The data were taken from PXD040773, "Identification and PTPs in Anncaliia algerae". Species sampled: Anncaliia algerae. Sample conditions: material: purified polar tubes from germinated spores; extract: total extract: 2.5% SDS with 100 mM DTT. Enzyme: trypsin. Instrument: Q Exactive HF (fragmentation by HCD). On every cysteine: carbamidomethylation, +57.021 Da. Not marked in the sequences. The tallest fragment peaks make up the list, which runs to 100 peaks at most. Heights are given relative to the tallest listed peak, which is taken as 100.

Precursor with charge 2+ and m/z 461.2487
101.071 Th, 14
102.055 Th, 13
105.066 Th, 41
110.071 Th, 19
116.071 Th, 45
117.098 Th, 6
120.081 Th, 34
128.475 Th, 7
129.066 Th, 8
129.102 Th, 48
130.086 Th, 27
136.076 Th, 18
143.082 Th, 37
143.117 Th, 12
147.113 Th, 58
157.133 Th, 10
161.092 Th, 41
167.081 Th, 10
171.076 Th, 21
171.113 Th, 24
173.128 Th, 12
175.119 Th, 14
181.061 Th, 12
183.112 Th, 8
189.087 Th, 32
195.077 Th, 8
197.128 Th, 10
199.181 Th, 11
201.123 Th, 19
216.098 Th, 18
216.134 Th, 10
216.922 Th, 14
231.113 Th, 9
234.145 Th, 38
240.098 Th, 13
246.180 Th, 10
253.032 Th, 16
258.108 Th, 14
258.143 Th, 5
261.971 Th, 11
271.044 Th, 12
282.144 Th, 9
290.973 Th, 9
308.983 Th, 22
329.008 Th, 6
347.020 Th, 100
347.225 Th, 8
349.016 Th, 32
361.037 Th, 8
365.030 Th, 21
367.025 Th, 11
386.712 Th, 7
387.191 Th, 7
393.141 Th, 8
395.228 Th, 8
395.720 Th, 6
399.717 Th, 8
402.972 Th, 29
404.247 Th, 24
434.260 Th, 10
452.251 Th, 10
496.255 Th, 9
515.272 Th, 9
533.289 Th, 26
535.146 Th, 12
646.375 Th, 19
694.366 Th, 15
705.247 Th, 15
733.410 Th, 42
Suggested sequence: STSLEGLSK
Assignment confidence: secure
Also possible: none close
Molecular formula: C38H68N10O16 | Mass error: +1.5 ppm | Matched intensity: 34% | Bonds covered: 7 of 8 | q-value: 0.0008 | Protein: acetyl-CoA C-acyltransferase (H312_02759, A0A059EYP2) | Protein positions: 207-215 | Species: Anncaliia algerae | Precursor neutral mass: 920.483 Da | Residues the ladder does not order: S1-T2
Annotated peaks:
- 102.055: imm(E)
- 129.102: y1-H2O
- 130.086: y1-NH3
- 147.113: y1
- 161.092: a2
- 171.076: b2-H2O
- 189.087: b2
- 216.134: y2-H2O
- 234.145: y2
- 258.108: b3-H2O
- 258.143: y5-H2O^2+
- 347.225: y3
- 404.247: y4
- 452.251: precursor-H2O^2+
- 533.289: y5
- 646.375: y6
- 733.410: y7